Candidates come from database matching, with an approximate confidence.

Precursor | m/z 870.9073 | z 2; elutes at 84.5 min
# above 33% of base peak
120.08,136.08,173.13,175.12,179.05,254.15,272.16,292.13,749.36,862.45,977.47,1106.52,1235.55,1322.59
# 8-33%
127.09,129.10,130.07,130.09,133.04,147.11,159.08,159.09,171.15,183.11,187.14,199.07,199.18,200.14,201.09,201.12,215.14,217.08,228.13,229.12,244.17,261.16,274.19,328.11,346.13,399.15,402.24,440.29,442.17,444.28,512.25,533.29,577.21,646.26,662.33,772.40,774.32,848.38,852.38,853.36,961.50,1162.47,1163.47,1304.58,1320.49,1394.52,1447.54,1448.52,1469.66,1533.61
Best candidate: ASLFSEEDLSEMQVR
Match probability: 0.99
Other possibilities: n/a
Bond coverage: 13 of 14
Organism: Giardia intestinalis
Measured neutral mass: 1739.800 Da
Residues whose order the peaks leave open: A1-S2
Peak labels:
175.12: y1
274.19: y2
402.24: y3
533.29: y4
662.33: y5
749.36: y6
862.45: y7
977.47: y8
1106.52: y9
1235.55: y10
1322.59: y11
1469.66: y12
159.08: b2
272.16: b3
1304.58: y11-H2O
254.15: b3-H2O
244.17: a3
173.13: SL-CO internal
183.11: SL-H2O internal
199.07: SE-H2O internal
200.14: QV-CO internal
201.12: SL internal
217.08: SE internal
228.13: QV internal
229.12: DL internal
261.16: LF internal
120.08: immonium F

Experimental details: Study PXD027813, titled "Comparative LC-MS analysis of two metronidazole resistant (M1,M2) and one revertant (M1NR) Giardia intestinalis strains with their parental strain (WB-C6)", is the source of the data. In terms of species, the sample is from Giardia lamblia ATCC 50803. Enzymatic digestion was performed using trypsin. Fragmentation: HCD; instrument: Q Exactive Plus.